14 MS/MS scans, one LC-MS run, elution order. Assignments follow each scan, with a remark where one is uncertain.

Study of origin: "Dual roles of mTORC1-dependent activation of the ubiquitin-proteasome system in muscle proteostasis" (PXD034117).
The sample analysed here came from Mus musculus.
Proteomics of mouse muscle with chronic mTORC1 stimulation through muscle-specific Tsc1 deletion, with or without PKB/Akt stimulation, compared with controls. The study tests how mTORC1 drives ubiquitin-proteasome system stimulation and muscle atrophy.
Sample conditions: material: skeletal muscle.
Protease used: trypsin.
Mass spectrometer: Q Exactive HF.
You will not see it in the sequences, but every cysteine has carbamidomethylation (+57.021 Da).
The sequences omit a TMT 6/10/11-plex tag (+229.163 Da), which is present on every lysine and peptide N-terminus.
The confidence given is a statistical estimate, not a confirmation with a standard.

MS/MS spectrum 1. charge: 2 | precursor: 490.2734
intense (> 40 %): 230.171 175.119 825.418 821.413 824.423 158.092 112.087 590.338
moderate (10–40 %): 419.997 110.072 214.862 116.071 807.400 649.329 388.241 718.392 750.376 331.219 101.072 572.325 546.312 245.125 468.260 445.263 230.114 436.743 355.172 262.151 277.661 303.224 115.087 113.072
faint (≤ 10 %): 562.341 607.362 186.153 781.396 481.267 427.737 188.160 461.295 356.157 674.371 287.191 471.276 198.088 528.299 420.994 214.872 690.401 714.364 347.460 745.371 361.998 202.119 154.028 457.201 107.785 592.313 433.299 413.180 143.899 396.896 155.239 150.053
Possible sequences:
1. TGTTQSR (0.55)
Neutral mass: 978.532 Da
Peak annotations: tag ion 230.171; y1 175.119; y1-NH3 158.092; immonium R-NH3 112.087; b4 590.338; y6 649.329; b2 388.241; b5 718.392; b1 331.219; immonium Q 101.072; b4-H2O 572.325; y2-NH3 245.125; y2 262.151; a1 303.224; a4 562.341; parent-H2O++ 481.267; a3 461.295; b3-H2O 471.276; a5 690.401; y5 592.313

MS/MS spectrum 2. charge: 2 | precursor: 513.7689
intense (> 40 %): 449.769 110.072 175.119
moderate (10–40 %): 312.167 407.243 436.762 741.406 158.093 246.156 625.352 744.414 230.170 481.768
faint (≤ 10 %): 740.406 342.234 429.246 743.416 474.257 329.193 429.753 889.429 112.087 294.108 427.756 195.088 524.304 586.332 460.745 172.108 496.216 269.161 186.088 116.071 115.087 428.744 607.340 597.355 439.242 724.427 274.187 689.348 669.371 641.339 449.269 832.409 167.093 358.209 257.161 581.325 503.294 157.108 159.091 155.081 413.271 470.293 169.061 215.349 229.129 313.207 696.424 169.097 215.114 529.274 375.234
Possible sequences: unidentified
Neutral mass: 1025.523 Da

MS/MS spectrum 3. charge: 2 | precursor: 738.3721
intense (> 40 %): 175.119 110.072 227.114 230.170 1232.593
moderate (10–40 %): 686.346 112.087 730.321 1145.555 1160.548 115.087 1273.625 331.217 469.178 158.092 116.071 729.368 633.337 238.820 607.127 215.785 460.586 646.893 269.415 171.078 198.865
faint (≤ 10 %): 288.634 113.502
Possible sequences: unknown
Neutral mass: 1474.730 Da

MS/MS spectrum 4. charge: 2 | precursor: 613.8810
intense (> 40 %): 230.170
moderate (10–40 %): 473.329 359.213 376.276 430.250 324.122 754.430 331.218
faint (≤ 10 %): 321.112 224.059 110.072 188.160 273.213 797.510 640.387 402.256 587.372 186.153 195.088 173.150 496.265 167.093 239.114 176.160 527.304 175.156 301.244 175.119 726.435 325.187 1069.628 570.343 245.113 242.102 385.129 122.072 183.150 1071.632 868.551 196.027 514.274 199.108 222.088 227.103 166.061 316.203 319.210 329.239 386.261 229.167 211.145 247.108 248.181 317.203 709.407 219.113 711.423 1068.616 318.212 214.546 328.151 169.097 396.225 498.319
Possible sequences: no reliable match
Neutral mass: 1225.747 Da

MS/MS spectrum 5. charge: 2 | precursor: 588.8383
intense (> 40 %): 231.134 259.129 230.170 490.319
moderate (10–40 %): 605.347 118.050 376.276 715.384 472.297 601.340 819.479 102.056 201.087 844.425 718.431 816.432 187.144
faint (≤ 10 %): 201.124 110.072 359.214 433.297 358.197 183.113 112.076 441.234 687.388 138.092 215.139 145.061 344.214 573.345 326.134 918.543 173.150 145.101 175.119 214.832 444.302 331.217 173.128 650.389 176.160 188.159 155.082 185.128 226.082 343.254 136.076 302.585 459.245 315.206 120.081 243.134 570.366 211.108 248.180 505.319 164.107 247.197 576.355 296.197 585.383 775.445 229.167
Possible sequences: no confident match
Neutral mass: 1175.662 Da

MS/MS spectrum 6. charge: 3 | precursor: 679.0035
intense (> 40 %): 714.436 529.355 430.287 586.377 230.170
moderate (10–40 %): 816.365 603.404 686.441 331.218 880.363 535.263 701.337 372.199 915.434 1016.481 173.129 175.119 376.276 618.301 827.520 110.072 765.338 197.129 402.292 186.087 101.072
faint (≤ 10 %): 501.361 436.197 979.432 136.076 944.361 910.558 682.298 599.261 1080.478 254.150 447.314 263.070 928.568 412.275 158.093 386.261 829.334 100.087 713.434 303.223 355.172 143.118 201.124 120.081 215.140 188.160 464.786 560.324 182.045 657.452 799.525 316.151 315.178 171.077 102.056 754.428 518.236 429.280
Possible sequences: no reliable match
Neutral mass: 2033.989 Da

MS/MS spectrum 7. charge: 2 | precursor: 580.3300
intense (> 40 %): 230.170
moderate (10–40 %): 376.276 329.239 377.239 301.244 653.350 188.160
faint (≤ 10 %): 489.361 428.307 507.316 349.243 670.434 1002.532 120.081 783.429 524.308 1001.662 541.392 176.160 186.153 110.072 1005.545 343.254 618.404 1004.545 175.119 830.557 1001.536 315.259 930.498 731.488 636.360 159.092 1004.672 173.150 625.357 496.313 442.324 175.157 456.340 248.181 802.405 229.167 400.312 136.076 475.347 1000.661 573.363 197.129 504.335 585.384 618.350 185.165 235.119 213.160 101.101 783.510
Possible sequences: none found
Neutral mass: 1158.645 Da

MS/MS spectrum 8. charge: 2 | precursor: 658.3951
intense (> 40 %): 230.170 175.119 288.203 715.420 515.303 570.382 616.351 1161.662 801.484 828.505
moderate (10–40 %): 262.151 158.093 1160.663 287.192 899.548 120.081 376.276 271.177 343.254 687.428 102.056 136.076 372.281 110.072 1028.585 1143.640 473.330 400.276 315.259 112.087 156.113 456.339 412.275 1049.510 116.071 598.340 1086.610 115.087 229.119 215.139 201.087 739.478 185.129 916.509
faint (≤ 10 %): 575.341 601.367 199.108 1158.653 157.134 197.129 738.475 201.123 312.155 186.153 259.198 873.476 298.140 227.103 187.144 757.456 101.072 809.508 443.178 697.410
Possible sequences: no peptide assigned
Neutral mass: 1314.776 Da

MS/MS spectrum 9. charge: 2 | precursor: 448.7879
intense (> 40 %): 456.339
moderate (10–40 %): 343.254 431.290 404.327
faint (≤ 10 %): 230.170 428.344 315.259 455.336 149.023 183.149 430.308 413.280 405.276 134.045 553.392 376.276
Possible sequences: no peptide assigned
Neutral mass: 895.561 Da

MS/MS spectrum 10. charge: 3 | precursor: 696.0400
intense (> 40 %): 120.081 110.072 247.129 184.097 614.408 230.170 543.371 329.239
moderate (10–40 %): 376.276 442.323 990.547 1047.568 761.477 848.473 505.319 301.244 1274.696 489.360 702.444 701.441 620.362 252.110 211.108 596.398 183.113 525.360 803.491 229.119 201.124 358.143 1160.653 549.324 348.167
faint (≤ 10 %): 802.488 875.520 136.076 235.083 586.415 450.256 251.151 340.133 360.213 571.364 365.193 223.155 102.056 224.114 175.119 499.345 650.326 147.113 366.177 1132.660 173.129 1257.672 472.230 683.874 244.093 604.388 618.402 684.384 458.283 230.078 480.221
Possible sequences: no reliable match
Neutral mass: 2085.098 Da

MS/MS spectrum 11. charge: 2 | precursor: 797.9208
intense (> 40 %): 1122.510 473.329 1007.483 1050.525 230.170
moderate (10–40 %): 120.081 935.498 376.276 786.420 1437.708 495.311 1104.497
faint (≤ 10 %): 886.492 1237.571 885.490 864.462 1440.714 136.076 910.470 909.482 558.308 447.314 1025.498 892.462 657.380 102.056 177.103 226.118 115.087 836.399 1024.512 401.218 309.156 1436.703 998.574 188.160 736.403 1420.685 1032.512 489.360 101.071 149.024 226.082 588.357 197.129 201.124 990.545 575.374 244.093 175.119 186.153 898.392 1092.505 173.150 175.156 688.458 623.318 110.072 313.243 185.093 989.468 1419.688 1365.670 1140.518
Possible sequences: no peptide assigned
Neutral mass: 1593.827 Da

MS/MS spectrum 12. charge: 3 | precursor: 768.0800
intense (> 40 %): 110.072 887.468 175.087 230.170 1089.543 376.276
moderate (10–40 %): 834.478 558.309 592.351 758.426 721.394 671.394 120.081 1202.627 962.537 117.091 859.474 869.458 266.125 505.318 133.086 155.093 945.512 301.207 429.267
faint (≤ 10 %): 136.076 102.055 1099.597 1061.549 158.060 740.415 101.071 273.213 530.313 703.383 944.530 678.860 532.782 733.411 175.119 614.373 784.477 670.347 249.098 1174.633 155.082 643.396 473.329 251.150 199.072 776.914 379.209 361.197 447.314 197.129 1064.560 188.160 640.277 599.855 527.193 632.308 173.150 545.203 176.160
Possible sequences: unidentified
Neutral mass: 2301.218 Da

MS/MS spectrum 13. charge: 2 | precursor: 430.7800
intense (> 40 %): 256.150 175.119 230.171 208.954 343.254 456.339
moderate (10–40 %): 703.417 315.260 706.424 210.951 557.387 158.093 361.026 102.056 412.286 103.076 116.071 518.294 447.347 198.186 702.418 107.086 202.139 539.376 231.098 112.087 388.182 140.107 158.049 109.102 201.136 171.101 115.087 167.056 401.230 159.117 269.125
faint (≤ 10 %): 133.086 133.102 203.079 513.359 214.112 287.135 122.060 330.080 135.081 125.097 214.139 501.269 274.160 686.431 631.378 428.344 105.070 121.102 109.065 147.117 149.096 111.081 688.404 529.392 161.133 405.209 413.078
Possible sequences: unknown
Neutral mass: 859.545 Da

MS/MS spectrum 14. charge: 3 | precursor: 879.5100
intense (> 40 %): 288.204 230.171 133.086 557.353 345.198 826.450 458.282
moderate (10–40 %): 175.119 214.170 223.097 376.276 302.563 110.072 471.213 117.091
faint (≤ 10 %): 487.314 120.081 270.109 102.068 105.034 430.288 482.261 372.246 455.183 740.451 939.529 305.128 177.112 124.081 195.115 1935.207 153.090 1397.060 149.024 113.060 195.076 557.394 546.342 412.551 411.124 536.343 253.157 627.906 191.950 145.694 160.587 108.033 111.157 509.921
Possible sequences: none found
Neutral mass: 2635.508 Da